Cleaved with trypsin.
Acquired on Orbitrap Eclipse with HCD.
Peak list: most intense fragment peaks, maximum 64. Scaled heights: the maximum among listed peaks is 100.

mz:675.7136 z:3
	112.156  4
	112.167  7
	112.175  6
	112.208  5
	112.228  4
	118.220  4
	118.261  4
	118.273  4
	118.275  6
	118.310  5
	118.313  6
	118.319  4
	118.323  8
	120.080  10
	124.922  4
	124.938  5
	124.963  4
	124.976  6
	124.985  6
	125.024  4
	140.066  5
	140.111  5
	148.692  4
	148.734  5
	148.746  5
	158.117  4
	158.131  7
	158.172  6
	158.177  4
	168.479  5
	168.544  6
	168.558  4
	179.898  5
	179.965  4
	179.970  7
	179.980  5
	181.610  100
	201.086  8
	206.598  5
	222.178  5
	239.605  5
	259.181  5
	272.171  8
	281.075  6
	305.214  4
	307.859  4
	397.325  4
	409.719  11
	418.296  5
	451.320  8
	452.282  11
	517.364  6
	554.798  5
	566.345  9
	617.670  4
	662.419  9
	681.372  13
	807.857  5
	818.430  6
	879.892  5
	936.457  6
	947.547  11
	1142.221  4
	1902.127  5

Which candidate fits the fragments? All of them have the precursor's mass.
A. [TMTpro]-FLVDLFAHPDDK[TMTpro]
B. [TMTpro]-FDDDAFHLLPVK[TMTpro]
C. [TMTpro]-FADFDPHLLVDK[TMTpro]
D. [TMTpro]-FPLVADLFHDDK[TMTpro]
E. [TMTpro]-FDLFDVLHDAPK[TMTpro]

The answer is [TMTpro]-FPLVADLFHDDK[TMTpro], option D. Matched ions (b and y): 4 for A, 2 for B, 3 for C, 8 for D and 2 for E.

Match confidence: near certain, 99%
Peak identities:
681.37 y(3)
947.55 b(6)
409.72 y(4) 2+
452.28 b(1)
120.08 Imm-F
662.42 b(3)
566.35 y(2)
451.32 y(1)
818.43 y(4)
305.21 cleaved tag